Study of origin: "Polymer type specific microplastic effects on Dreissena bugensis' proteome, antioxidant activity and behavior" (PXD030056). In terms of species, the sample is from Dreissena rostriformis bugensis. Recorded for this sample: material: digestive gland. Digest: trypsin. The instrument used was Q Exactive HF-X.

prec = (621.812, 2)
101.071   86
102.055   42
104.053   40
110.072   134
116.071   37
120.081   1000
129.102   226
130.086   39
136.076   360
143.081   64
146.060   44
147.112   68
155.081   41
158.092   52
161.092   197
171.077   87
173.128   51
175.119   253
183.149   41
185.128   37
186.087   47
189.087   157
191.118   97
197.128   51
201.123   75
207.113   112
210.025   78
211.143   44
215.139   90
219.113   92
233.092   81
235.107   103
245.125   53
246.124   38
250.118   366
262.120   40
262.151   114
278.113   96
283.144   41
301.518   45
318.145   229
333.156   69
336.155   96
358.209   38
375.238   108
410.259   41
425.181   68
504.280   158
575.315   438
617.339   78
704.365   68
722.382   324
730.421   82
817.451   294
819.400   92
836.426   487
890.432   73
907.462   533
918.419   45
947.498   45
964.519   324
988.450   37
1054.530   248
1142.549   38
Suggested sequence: TSFANFAEISR
Confidence in the match: 0.99
Modifications: none | Chemical formula: C55H83N15O18 | Calculated monoisotopic mass: 1241.6041 Da | Bond coverage: 9 of 10 | Source protein: Eukaryotic translation initiation factor 2 subunit 2 (DPMN_177393, A0A9D4ED73) | Residues: 206-216 | Neutral mass: 1241.609 Da | Order not fixed by the main ion series: T1-S2
Interpreted peaks:
mz,ion
102.055,imm. E
120.081,imm. F
158.092,y1-NH3
161.092,a2
171.077,b2-H2O
173.128,internal IS-CO
175.119,y1
186.087,internal AN
189.087,b2
191.118,internal FA-CO
201.123,internal IS
207.113,internal SF-CO
219.113,internal FA
235.107,internal SF
245.125,y2-NH3
262.120,internal NF
262.151,y2
318.145,b3-H2O
333.156,internal FAN
336.155,b3
358.209,y3-NH3
375.238,y3
504.280,y4
575.315,y5
704.365,y6-H2O
722.382,y6
819.400,y7-NH3
836.426,y7
890.432,y8-NH3
907.462,y8
1054.530,y9
Probably mixed in: NYFSLNTLNR (2+, m/z 621.32): b2 278.113, b3 425.181, y5 617.339, y6 730.421, y7 817.451, y8 964.519